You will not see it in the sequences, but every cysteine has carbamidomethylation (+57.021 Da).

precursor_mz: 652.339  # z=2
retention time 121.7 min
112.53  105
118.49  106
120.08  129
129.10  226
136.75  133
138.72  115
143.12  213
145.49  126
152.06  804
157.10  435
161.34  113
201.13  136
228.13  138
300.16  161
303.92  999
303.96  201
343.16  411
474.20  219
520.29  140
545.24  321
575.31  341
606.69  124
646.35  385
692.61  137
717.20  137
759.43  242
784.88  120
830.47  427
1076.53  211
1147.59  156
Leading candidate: (+43.01)-LADMALALESAR, 90%
Mods: carbamylation on the N-terminus; Explained intensity: 47%; Cleavages seen: 7 of 11; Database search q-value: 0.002; Source protein: Short-chain specific acyl-CoA dehydrogenase, mitochondrial (Acads, Q07417); Location: 314-325; Species: Mus musculus; Observed mass: 1302.663 Da; Order taken from the database: L8-R12
Interpreted peaks:
575.31 → y5
646.35 → y6
759.43 → y7
830.47 → y8
1076.53 → y10
1147.59 → y11
157.10 → b1
228.13 → b2
343.16 → b3
474.20 → b4
545.24 → b5
129.10 → a1

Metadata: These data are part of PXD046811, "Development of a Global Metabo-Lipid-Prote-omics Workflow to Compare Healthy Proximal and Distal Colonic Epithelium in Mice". Species: Mus musculus. Conditions of this sample: genotype: wild type; health: healthy. Proteins were subjected to digestion with trypsin. How were the spectra acquired? On Q Exactive HF-X, using HCD.